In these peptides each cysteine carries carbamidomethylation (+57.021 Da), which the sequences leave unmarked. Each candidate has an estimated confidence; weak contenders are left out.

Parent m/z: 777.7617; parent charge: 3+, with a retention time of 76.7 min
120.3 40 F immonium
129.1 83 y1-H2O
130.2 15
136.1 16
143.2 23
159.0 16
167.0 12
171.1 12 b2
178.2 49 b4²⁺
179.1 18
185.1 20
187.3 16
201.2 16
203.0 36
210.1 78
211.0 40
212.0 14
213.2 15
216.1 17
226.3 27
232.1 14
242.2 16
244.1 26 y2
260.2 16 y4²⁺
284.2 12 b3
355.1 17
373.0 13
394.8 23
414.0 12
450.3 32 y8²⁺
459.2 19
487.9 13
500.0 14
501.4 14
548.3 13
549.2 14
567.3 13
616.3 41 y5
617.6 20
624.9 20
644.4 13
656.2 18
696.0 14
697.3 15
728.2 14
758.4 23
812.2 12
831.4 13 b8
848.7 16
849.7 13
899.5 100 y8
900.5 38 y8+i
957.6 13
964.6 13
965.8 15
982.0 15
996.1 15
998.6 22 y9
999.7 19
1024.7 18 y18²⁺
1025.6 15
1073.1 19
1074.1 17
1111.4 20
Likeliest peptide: LGIAMSEEIEFIVPSVPKFPK - 99%
Mods: none; Formula: C110H175N23O30S; Calculated mass: 2330.2596 Da; Precursor error: +1.6 ppm; Share of listed intensity explained: 35%; Backbone bonds with an ion: 9 of 20; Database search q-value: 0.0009; Taxon: Homo sapiens

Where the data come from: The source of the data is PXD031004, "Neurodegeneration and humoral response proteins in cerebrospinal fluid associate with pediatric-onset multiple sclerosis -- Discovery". Sample species: Homo sapiens. Conditions of this sample: material: cerebrospinal fluid; time: first demyelinating attack. Protease: trypsin. Data were collected on Orbitrap Fusion. The fragment scans are low resolution (about ±0.5 m/z).